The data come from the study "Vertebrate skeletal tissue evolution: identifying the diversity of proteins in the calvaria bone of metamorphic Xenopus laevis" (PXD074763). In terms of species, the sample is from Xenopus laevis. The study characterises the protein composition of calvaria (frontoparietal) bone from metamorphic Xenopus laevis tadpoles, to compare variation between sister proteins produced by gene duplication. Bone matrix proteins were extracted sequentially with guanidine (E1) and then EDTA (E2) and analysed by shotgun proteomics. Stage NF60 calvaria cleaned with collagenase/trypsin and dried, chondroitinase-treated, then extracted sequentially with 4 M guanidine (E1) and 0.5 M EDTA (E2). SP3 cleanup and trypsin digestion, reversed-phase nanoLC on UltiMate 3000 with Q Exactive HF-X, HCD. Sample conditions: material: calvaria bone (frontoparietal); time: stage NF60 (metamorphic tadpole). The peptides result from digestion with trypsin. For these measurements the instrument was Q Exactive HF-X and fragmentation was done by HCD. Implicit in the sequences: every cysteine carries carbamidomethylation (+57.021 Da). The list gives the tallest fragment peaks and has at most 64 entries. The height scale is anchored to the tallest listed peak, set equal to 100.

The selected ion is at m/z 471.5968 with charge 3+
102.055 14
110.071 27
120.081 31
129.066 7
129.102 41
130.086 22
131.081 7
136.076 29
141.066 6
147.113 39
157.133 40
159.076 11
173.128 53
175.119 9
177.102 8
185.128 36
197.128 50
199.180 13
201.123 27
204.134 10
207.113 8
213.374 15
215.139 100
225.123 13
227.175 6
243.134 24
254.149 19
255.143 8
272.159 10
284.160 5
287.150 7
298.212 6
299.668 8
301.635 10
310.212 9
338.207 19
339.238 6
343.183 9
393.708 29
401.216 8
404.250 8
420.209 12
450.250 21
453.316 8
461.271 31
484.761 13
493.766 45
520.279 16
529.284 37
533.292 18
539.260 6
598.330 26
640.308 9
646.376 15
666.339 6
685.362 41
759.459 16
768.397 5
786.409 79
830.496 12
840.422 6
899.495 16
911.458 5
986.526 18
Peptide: ELLASLTSHGSGLK
Certainty: 99%
Modified residues: none
Formula: C61H105N17O21
Calculated mass: 1411.7671 Da
Precursor error: +1.0 ppm
Matched intensity: 74%
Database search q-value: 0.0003
Taxon: Xenopus laevis
Neutral mass: 1411.769 Da
Stretches of unproven order: E1-L2, S11-L13
Matched peaks:
102.055 14 a1
110.071 27 Imm-H
120.081 31 ?
129.066 7 ?
129.102 41 y1-H2O
130.086 22 y1-NH3
131.081 7 AS-CO internal
136.076 29 ?
141.066 6 AS-H2O internal
147.113 39 y1
157.133 40 LA-CO internal
159.076 11 AS internal
173.128 53 SL-CO internal
175.119 9 ?
177.102 8 ?
185.128 36 LA internal
197.128 50 ?
199.180 13 LL-CO internal
201.123 27 SL internal
204.134 10 ?
207.113 8 ?
213.374 15 ?
215.139 100 a2
225.123 13 b2-H2O
227.175 6 LL internal
243.134 24 b2
254.149 19 LAS-H2O internal
255.143 8 ?
272.159 10 LAS internal
284.160 5 ?
287.150 7 ?
298.212 6 LLA internal
299.668 8 y6++
301.635 10 ?
310.212 9 ?
338.207 19 b3-H2O
339.238 6 ?
343.183 9 y7++
393.708 29 y8++
401.216 8 ?
404.250 8 y4
420.209 12 ?
450.250 21 y9++
453.316 8 ?
461.271 31 y5
484.761 13 y10-H2O++
493.766 45 y10++
520.279 16 y11-H2O++
529.284 37 y11++
533.292 18 ?
539.260 6 ?
598.330 26 y6
640.308 9 ?
646.376 15 ?
666.339 6 ?
685.362 41 y7
759.459 16 ?
768.397 5 y8-H2O
786.409 79 y8
830.496 12 ?
840.422 6 ?
899.495 16 y9
911.458 5 ?
986.526 18 y10